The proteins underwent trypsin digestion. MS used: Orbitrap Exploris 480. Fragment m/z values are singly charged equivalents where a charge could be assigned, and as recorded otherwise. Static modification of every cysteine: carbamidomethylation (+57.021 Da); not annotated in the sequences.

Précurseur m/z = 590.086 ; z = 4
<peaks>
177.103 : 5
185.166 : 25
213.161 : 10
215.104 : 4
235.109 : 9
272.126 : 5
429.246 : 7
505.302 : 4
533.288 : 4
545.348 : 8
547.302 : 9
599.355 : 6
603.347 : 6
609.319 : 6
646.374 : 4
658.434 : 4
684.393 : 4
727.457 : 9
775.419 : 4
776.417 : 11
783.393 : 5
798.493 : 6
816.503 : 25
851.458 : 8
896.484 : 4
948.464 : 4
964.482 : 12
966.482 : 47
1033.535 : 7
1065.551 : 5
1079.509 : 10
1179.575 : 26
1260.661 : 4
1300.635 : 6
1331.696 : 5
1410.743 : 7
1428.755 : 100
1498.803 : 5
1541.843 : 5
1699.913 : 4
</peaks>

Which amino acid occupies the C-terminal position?
Lysine (K).

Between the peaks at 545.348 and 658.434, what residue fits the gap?
The gap comes to 113.086. The residue that fits is leucine or isoleucine (L/I), residue mass 113.084.

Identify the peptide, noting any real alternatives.
KLVGFISAIPANIHIYDTEKK [99%]

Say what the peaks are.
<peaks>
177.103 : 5 ?
185.166 : 25 int(LV-28)
213.161 : 10 int(LV)
215.104 : 4 ?
235.109 : 9 ?
272.126 : 5 ?
429.246 : 7 ?
505.302 : 4 y4
533.288 : 4 int(PANIH)
545.348 : 8 b5
547.302 : 9 ?
599.355 : 6 ?
603.347 : 6 ?
609.319 : 6 ?
646.374 : 4 int(PANIHI)
658.434 : 4 b6
684.393 : 4 ?
727.457 : 9 b7-18
775.419 : 4 ?
776.417 : 11 ?
783.393 : 5 y6
798.493 : 6 b8-18
816.503 : 25 b8
851.458 : 8 ?
896.484 : 4 y7
948.464 : 4 ?
964.482 : 12 ?
966.482 : 47 ?
1033.535 : 7 y8
1065.551 : 5 ?
1079.509 : 10 ?
1179.575 : 26 ?
1260.661 : 4 y10
1300.635 : 6 ?
1331.696 : 5 y11
1410.743 : 7 y12-18
1428.755 : 100 y12
1498.803 : 5 ?
1541.843 : 5 y13
1699.913 : 4 y15
</peaks>

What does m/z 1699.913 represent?
Identity of m/z 1699.913: y15 - the last 15 residues (SAIPANIHIYDTEKK), charge 1+.

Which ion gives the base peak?
m/z 1428.755 is due to y12, that is, the last 12 residues (PANIHIYDTEKK), charge 1+.

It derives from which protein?
Glycylpeptide N-tetradecanoyltransferase 1 (NMT1, P30419), residues 221 to 241.

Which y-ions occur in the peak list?
y4, y6, y7, y8, y10, y11, y12, y13 and y15.